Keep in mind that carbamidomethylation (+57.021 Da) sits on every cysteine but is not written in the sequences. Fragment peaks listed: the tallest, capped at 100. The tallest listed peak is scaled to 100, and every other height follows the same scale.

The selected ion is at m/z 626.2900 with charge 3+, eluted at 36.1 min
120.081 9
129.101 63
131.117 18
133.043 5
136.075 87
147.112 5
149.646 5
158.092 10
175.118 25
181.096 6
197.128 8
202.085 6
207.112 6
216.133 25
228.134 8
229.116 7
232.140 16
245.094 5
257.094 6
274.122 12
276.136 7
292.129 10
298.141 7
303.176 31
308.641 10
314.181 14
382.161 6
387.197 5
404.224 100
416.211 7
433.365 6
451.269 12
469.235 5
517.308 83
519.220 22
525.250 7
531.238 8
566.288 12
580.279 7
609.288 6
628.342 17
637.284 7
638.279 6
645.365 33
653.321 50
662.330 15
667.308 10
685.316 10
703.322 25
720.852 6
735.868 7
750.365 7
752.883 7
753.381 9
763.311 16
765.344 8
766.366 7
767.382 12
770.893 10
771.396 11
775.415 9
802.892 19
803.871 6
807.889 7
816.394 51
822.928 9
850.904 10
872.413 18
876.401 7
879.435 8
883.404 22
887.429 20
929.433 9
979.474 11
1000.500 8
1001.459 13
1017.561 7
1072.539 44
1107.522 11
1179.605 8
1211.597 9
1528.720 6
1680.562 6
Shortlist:
* KTECPM(+15.99)LNAYSDYIR | very strong
Mods: oxidation on M6 | Theoretical neutral mass: 1875.8495 Da | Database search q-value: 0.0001 | Organism: Caenorhabditis elegans | Measured neutral mass: 1875.848 Da | Stretches of unproven order: K1-C4, Y13-I14
Identified fragments: imm. C(cam) at 133.043; imm. Y at 136.075; y1-NH3 at 158.092; y1 at 175.118; b5 2+ at 308.641; b6 2+ at 382.161; y3 at 451.269; b4 at 519.220; b9 2+ at 531.238; y4 at 566.288; y5 at 653.321; b6 at 763.311; y6 at 816.394; b7 at 876.401; y7 at 887.429; y8 at 1001.459

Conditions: Origin (species): Caenorhabditis elegans. Sample details: material: embryos; treatment: heat stress (26 °C); extract: GFP-Trap immunoprecipitation. Proteolytic enzyme: trypsin. Which instrument and fragmentation? Orbitrap Exploris 480 and HCD.